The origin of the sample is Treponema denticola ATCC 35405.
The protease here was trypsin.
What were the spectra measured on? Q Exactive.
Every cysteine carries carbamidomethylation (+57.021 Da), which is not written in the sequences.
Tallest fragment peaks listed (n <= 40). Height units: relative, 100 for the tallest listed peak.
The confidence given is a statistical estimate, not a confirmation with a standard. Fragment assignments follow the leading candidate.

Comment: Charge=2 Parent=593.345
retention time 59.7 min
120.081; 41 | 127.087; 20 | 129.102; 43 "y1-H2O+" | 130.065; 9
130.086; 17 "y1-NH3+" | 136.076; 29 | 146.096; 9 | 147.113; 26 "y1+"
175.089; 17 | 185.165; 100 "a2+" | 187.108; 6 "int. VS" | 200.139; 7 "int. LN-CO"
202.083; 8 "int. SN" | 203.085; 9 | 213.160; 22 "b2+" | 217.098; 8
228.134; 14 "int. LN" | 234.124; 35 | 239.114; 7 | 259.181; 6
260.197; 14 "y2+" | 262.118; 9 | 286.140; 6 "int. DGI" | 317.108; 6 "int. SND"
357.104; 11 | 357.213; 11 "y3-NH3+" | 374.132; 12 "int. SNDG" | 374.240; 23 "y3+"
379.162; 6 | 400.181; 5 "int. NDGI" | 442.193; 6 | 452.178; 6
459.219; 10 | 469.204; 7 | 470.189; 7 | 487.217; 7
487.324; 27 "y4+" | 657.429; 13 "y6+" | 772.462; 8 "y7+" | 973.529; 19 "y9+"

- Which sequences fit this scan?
  - IVSNDGILNLK (0.99)

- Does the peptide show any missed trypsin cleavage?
  None were missed.

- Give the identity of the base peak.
  At m/z 185.165 the ion is a2+, which denotes the first 2 residues (IV), charge 1+, minus CO.

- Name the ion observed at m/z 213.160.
  The signal at m/z 213.160 corresponds to b2+, namely the first 2 residues (IV), charge 1+.

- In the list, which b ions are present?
  b2.